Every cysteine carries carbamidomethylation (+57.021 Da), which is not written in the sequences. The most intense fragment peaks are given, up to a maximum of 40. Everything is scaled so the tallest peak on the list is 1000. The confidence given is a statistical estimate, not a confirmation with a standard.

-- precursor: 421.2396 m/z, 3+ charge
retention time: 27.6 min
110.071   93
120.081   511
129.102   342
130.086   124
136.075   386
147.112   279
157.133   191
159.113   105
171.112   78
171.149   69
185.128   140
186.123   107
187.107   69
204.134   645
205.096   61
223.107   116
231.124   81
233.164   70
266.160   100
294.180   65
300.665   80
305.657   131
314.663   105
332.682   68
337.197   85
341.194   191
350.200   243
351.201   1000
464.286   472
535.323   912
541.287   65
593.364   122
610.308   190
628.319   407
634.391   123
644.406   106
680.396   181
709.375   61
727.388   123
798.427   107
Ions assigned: [(147.112, "y1"), (204.134, "y2"), (351.201, "y3"), (464.286, "y4"), (535.323, "y5"), (634.391, "y6"), (266.160, "b2"), (337.197, "b3"), (541.287, "b5"), (628.319, "b6"), (314.663, "b6^2"), (727.388, "b7"), (798.427, "b8"), (129.102, "y1-H2O"), (130.086, "y1-NH3"), (186.123, "y2-H2O"), (187.107, "y2-NH3"), (610.308, "b6-H2O"), (305.657, "b6-H2O^2"), (709.375, "b7-H2O"), (157.133, "internal AL-CO"), (171.112, "internal VA"), (185.128, "internal AL"), (205.096, "internal FG"), (110.071, "immonium H"), (120.081, "immonium F")]
Proposed peptide: KHAFGSVALFGK
Certainty: almost certain
Formula: C60H92N16O14 | Theoretical neutral mass: 1260.6979 Da | Mass error: -0.7 ppm | Explained intensity: 78% | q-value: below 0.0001 | Taxon: Nezara viridula | Neutral mass: 1260.697 Da | Order not fixed by the main ion series: K1-H2, F4-G5

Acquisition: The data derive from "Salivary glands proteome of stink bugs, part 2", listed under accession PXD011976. The sample derives from Nezara viridula. Recorded for this sample: material: salivary glands; sex and stage: mature female; extract: soluble protein extract, trypsin digest. Proteolytic enzyme: trypsin. Acquisition was done on Q Exactive Plus.